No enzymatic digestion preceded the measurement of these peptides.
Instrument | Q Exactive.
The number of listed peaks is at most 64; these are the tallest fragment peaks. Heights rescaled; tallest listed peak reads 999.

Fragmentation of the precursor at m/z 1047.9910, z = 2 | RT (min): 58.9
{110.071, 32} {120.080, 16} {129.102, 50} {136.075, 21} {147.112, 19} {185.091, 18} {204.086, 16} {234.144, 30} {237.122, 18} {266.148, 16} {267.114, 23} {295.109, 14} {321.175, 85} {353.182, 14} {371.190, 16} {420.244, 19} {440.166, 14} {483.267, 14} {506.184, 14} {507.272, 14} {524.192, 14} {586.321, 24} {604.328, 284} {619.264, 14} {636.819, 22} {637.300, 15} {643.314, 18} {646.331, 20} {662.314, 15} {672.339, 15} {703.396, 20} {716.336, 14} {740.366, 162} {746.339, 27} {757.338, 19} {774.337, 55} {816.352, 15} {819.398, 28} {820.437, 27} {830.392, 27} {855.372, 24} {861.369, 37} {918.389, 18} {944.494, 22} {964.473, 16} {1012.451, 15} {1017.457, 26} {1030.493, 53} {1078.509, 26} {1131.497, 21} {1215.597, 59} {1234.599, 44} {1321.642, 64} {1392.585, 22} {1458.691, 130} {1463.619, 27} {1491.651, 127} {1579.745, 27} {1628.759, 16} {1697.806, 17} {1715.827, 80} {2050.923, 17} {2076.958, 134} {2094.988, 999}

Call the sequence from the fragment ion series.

With a charge of 2+, the precursor at m/z 1047.9910 amounts to 2093.967 Da as a neutral molecule.

y ladder, read from the C-terminal end, beginning with water plus a proton (19.018):
y1 147.112: +128.094 = K
y2 234.144: +87.032 = S
y3 321.175: +87.031 = S
y4 420.244: +99.069 = V
y5 507.272: +87.028 = S
y6 604.328: +97.056 = P
y7 703.396: +99.068 = V
y9 964.473: +261.077 = perhaps C(+57.02) + T, or M(+15.99) + N (order unknown)
y10 1078.509: +114.036 = N
y 1234.599: +156.090 = perhaps R, or G + V (order unknown)
y 1321.642: +87.043 = S
y 1458.691: +137.049 = H
y 1715.827: +257.136 = perhaps A + W, or E + K, or R + T (order unknown)
Beyond the last y ion, up to the whole peptide (MH+): 379.15 = unidentified residues

b ladder from the N-terminus, baseline proton = 1.007:
b 524.192: +523.185 = unidentified residues
b 774.337: +250.145 = perhaps H + L/I (order unknown)
b 861.369: +87.032 = S
b 918.389: +57.020 = G
b 1017.457: +99.068 = V
b 1131.497: +114.040 = N
b 1392.585: +261.088 = perhaps C(+57.02) + T, or M(+15.99) + N (order unknown)
b 1491.651: +99.066 = V

From b 524.192, y 1715.827 and the neutral mass: 144.04 = perhaps G + S (order unknown)
From b 524.192, y 1458.691 and the neutral mass: 113.10 = L/I

From these steps alone: [379.15 Da][144.04 Da]LHSGVN[261.088 Da]VPSVSSK. L = Leu or Ile.

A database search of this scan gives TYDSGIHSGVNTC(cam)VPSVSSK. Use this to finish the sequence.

379.15 = TYD (calculated 379.138)
144.04 = SG (calculated 144.053)
261.088 = TC(cam) (calculated 261.078)
Total: 2093.969 Da calculated, 2093.967 Da from the precursor.

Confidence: 99%
Labelled peaks: 110.071 (H immonium); 129.102 (y1-H2O); 136.075 (Y immonium); 147.112 (y1); 234.144 (y2); 237.122 (a2); 321.175 (y3); 371.190 (int. PSVS); 420.244 (y4); 506.184 (b5-H2O); 507.272 (y5); 524.192 (b5); 586.321 (y6-H2O); 604.328 (y6); 619.264 (b6-H2O); 703.396 (y7); 746.339 (a7); 774.337 (b7); 861.369 (b8); 918.389 (b9); 964.473 (y9); 1017.457 (b10); 1078.509 (y10); 1131.497 (b11); 1234.599 (y12); 1321.642 (y13); 1392.585 (b13); 1458.691 (y14); 1491.651 (b14); 1697.806 (y17-H2O); 1715.827 (y17)